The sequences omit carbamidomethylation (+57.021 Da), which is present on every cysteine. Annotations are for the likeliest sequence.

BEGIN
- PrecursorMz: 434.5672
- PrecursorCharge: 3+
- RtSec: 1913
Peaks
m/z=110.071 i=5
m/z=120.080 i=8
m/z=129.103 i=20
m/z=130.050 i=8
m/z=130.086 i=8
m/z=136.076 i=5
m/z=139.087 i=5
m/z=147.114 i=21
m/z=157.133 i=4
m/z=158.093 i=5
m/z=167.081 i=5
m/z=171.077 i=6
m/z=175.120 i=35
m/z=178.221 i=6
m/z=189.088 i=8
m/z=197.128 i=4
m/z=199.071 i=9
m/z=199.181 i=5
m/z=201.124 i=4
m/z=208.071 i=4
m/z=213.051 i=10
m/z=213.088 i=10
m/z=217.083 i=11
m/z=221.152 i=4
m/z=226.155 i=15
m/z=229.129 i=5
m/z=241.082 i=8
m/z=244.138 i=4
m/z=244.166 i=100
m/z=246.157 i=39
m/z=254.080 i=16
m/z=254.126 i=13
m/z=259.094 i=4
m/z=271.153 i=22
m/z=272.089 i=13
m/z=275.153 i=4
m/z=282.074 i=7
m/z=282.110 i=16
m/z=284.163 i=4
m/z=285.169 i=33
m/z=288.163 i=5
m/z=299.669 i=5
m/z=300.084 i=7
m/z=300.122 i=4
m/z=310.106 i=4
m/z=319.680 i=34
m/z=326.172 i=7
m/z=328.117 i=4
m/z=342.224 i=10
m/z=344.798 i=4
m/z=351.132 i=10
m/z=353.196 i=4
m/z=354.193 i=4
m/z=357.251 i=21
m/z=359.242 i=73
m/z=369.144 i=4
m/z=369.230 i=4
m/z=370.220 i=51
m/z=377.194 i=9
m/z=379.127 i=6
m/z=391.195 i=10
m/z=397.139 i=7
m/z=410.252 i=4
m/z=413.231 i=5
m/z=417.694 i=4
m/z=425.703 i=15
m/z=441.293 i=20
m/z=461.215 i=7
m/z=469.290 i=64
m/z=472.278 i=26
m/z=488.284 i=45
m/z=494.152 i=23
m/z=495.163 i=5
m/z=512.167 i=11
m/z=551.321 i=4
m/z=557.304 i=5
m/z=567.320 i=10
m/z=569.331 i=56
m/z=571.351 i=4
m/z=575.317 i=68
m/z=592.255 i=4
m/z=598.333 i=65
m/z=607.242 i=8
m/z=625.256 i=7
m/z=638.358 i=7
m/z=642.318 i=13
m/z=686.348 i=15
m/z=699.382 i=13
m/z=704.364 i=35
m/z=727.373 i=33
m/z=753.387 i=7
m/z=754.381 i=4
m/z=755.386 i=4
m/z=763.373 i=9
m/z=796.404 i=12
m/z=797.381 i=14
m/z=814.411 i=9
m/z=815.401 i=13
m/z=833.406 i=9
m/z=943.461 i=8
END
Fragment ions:
m/z 359.242: y3
m/z 575.317: y5
m/z 598.333: b5
m/z 469.290: b4
m/z 370.220: b3
m/z 488.284: y4
m/z 246.157: y2
m/z 175.120: y1
m/z 704.364: y6
m/z 727.373: b6
m/z 271.153: b2
m/z 441.293: a4
m/z 686.348: y6-H2O
m/z 797.381: b7-NH3
m/z 699.382: a6
m/z 254.126: b2-NH3
m/z 815.401: y7-H2O
m/z 796.404: b7-H2O
m/z 217.083: int. ES
m/z 342.224: a3
m/z 814.411: b7
m/z 833.406: y7
m/z 199.071: int. ES-H2O
m/z 189.088: int. ES-CO
m/z 943.461: b8
m/z 241.082: int. EE-H2O
m/z 557.304: y5-H2O
m/z 299.669: b5++
m/z 158.093: y1-NH3
m/z 229.129: y2-NH3
m/z 288.163: y5++
m/z 259.094: int. EE
m/z 353.196: b3-NH3
Call: NRVVEESELAR - secure
PTMs: none; Molecular formula: C53H92N18O20; Matched intensity: 50%; Cleavages seen: 9 of 10; Neutral mass: 1300.680 Da

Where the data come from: Protein digestion was performed with trypsin. Instrument = Orbitrap Fusion Lumos; fragmentation = HCD.